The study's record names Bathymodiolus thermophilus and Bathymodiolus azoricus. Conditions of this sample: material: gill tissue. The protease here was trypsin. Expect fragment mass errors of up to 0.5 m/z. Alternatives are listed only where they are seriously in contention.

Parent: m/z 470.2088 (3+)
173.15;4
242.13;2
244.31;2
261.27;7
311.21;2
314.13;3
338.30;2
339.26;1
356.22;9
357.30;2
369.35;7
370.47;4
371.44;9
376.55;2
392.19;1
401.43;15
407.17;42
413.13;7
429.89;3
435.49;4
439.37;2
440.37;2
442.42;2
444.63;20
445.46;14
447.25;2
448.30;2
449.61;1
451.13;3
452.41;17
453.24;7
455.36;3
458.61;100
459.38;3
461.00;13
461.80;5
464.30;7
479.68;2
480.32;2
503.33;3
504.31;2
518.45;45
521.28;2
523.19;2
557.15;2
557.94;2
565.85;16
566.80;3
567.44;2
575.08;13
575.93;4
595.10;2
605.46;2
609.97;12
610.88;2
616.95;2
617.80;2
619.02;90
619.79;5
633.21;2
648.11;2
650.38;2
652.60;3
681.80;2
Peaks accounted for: 173.15 [b2] | 356.22 [b4-18] | 357.30 [b4-18+i] | 371.44 [y6(2+)] | 444.63 [y7(2+)] | 461.00 [b8(2+)] | 518.45 [y8(2+)] | 565.85 [b10-18(2+)] | 575.08 [b10(2+) or y9(2+)] | 609.97 [y10-18(2+)] | 619.02 [y10(2+)]
Peptide call: GDSNFFDHLDNK, probability 99%
Chemical formula: C61H85N17O22
Precursor mass error: -0.7 ppm
Matched intensity: 42%
Bonds covered: 5 of 11
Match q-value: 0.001
Precursor neutral mass: 1407.605 Da
Stretches of unproven order: G1-D2, S3-N4, D7-H8, L9-K12